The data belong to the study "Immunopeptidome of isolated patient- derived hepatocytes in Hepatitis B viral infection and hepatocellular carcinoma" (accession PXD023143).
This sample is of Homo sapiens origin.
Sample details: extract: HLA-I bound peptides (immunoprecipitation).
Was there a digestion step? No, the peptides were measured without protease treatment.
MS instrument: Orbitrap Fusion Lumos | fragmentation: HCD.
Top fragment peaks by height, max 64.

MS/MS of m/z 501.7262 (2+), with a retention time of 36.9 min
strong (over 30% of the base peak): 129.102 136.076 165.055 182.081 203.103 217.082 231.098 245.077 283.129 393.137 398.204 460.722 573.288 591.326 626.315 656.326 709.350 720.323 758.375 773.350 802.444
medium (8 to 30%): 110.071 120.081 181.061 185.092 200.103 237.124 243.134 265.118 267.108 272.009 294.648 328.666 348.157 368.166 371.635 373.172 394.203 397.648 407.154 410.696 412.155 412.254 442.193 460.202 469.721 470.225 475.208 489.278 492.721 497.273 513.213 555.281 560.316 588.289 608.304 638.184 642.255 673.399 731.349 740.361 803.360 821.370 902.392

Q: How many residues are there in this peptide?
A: 8 residues long.

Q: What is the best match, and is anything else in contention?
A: DEKSIM[Oxidation]TY
ID confidence: 0.99

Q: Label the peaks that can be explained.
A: {"y1+": 182.081, "imm Y": 136.076, "y2+": 283.129, "b6-CH4SO+": 656.326, "a2+": 217.082, "y6+": 758.375, "b6+": 720.323, "b2+": 245.077, "b5+": 573.288, "y2-H2O+": 265.118, "b5-H2O+": 555.281, "y3-H2O+": 412.155, "b4-H2O+": 442.193, "y6-H2O+": 740.361, "int. SIM[Oxidation]": 348.157, "b7-H2O+": 803.360, "b4+": 460.202, "precursor-H2O++": 492.721, "b7+": 821.370, "b3+": 373.172}